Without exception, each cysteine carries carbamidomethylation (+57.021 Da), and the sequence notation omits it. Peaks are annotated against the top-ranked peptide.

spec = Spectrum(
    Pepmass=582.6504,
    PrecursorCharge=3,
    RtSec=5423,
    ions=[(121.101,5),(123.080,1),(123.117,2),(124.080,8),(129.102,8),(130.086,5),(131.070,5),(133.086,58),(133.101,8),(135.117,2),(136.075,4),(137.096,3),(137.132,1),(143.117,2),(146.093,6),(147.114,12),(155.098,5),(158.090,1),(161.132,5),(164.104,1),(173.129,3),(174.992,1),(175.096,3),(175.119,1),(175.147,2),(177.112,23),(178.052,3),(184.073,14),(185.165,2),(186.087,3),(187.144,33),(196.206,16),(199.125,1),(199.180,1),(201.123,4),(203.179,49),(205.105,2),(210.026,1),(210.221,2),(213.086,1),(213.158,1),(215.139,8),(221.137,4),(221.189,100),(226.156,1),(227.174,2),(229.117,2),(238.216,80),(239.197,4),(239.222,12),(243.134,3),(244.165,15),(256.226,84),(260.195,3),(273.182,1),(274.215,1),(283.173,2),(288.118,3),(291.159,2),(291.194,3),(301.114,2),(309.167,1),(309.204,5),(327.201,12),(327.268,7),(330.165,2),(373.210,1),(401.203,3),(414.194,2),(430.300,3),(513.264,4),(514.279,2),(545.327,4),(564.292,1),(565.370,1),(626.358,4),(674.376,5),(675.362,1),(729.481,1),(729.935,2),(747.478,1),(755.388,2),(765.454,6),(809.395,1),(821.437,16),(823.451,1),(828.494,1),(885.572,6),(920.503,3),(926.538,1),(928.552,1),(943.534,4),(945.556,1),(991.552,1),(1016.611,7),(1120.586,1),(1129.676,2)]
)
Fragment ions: 129.102 (y1-18), 130.086 (y1-17), 147.114 (y1), 158.090 (a2), 186.087 (b2), 260.195 (y2), 301.114 (b3), 414.194 (b4), 430.300 (y4), 513.264 (b5), 545.327 (y5), 626.358 (b6), 674.376 (y6), 755.388 (b7), 809.395 (b8-17), 821.437 (y7), 920.503 (y8), 991.552 (y9), 1120.586 (y10)
Leading candidate: NADIVIEAVFEDLGIK
Posterior probability: 90%
Modified residues: none
Formula: C79H128N18O26
Monoisotopic mass: 1744.9247 Da
Intensity explained: 10%
Protein: Trifunctional enzyme subunit alpha, mitochondrial (A0A7M7GF85)
Residues: 442-457
Species: Nasonia vitripennis

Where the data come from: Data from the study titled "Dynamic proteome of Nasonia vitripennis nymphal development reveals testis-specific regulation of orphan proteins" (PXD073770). Sampled organism(s): Nasonia vitripennis. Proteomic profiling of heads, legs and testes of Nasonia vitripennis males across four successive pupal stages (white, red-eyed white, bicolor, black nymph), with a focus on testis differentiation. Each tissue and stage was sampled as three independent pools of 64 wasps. Protein cleavage by trypsin. Instrument of acquisition: Q Exactive HF.